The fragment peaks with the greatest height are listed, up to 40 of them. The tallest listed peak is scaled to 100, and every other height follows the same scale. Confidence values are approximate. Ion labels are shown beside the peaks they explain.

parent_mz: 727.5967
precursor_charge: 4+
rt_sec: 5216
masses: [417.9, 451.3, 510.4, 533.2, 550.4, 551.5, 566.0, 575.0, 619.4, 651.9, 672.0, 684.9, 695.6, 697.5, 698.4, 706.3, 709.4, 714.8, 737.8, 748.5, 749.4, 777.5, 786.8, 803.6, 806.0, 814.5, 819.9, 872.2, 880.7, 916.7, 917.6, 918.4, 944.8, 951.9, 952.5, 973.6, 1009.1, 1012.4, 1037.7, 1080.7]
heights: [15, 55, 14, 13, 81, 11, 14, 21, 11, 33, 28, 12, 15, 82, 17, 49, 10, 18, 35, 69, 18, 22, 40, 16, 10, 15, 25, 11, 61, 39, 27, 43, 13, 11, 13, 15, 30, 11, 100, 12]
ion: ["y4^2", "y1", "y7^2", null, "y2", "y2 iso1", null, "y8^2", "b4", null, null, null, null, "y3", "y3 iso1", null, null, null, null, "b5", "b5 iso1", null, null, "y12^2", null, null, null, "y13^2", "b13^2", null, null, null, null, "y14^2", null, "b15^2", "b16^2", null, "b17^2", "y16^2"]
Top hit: (+304.21)-VGTGEPC(+57.02)C(+57.02)DWVGDEGAGHFVK(+304.21) plus a sodium ion in place of a proton (+21.982 Da), site not determined (prob. 0.90)
Protein match: 6-phosphogluconate dehydrogenase, decarboxylating (PGD, P52209)
Location: 164-184
Taxon: Homo sapiens
Neutral mass: 2906.358 Da

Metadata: organism=Homo sapiens. Sample conditions: strain: HEK293T; material: cell lysate, soluble fraction after heating; treatment: thermal gradient 42-62 °C (PISA); fraction: 2. Digestion enzyme: trypsin. The mass spectrometer used was Orbitrap Eclipse, with CID as the fragmentation method. Low-resolution MS/MS; allow 0.5 m/z on fragment masses.